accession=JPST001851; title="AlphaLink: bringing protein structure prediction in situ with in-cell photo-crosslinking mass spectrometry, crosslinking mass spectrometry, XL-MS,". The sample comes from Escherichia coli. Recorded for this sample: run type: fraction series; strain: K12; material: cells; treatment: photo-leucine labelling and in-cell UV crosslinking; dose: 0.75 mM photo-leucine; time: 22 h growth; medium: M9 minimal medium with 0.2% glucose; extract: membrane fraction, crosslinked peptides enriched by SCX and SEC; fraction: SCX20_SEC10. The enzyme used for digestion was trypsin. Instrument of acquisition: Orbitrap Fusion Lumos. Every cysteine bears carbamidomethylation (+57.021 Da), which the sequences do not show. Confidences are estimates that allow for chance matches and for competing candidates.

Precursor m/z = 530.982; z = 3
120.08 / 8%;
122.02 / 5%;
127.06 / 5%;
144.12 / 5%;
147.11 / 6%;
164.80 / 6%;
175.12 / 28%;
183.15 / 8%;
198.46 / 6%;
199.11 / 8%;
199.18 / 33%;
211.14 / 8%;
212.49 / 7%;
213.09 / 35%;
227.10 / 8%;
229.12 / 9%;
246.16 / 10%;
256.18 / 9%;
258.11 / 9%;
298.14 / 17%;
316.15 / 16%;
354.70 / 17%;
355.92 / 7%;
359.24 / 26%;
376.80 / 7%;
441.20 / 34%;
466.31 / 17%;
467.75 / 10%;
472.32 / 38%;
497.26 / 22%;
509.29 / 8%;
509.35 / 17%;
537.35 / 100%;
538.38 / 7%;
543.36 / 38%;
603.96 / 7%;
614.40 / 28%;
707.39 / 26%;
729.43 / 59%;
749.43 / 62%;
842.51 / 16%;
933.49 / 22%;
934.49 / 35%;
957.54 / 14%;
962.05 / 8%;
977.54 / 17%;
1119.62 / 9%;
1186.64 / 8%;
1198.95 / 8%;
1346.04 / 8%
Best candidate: RVPLAPDIDAAIIAR
Confidence: 99%
Intensity explained: 65%
Species: Escherichia coli
Interpreted peaks: 120.08 -> b2-17^2, 175.12 -> y1, 183.15 -> internal-PL-28, 211.14 -> internal-PL, 213.09 -> internal-PD, 229.12 -> internal-DI, 246.16 -> y2, 256.18 -> b2, 258.11 -> internal-DAA, 359.24 -> y3, 441.20 -> internal-PDID, 466.31 -> b4, 472.32 -> y4, 509.35 -> a5, 537.35 -> b5, 543.36 -> y5, 614.40 -> y6, 729.43 -> y7, 749.43 -> b7, 842.51 -> y8, 957.54 -> y9, 977.54 -> b9, 1119.62 -> b11